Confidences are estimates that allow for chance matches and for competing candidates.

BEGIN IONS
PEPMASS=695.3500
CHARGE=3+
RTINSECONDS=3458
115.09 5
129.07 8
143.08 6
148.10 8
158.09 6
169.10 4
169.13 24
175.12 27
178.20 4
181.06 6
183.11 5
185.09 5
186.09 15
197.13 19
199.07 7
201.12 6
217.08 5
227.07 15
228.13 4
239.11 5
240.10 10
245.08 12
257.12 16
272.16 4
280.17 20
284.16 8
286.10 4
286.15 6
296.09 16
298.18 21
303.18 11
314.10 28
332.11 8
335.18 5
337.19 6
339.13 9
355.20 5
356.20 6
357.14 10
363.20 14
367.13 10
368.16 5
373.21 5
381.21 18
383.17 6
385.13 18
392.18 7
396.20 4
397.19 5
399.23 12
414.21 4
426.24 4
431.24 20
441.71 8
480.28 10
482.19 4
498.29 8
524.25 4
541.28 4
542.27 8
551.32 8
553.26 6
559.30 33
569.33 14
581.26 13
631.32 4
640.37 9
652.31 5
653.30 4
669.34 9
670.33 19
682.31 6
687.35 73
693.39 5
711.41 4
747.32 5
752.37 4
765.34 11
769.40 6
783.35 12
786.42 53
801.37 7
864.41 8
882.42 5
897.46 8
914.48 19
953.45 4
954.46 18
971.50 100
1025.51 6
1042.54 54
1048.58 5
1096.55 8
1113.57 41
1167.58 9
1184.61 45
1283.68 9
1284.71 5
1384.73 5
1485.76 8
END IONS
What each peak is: 115.09 (internal AA-CO) | 129.07 (internal AG) | 143.08 (internal AA) | 158.09 (y1-NH3) | 169.10 (internal AP) | 169.13 (internal PV-CO) | 175.12 (y1) | 183.11 (internal VT-H2O) | 186.09 (internal GQ) | 197.13 (internal PV) | 201.12 (internal VT) | 217.08 (a2) | 227.07 (b2-H2O) | 228.13 (internal QV) | 245.08 (b2) | 257.12 (internal QQ) | 272.16 (internal TVA) | 280.17 (internal PVT-H2O) | 286.15 (y2-NH3) | 298.18 (internal PVT) | 303.18 (y2) | 314.10 (b3-H2O) | 332.11 (b3) | 355.20 (internal SAPV) | 356.20 (internal QVQ) | 373.21 (internal TTVA) | 385.13 (b4-H2O) | 399.23 (internal PVTT) | 414.21 (y3-NH3) | 431.24 (y3) | 482.19 (b5-H2O) | 541.28 (y4-H2O) | 542.27 (y4-NH3) | 559.30 (y4) | 569.33 (internal PVTTVA) | 581.26 (b6-H2O) | 670.33 (y5-NH3) | 682.31 (b7-H2O) | 687.35 (y5) | 769.40 (y6-NH3) | 783.35 (b8-H2O) | 786.42 (y6) | 801.37 (b8) | 882.42 (b9-H2O) | 897.46 (y7-NH3) | 914.48 (y7) | 953.45 (b10-H2O) | 954.46 (y8-NH3) | 971.50 (y8) | 1025.51 (y9-NH3) | 1042.54 (y9) | 1096.55 (y10-NH3) | 1113.57 (y10) | 1167.58 (y11-NH3) | 1184.61 (y11) | 1283.68 (y12) | 1384.73 (y13)
Interpretation: EDSAPVTTVAAAGQVQQQQR
Confidence in the match: near certain, 99%
Other possibilities: none in contention
Modified residues: none; Calculated mass: 2083.0294 Da; Precursor mass error: -0.6 ppm; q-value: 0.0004; Species: Mus musculus; Measured neutral mass: 2083.028 Da

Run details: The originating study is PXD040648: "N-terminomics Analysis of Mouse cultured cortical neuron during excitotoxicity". The sample analysed here came from Mus musculus. Recorded for this sample: strain: C57BL/6; material: primary cortical neurons (embryonic, 7 days in vitro); medium: neurobasal medium with B27; extract: N-terminal peptide enrichment (TAILS); fraction: fraction 1. Digestion: trypsin. The spectra come from LTQ Orbitrap, and fragmentation was by HCD.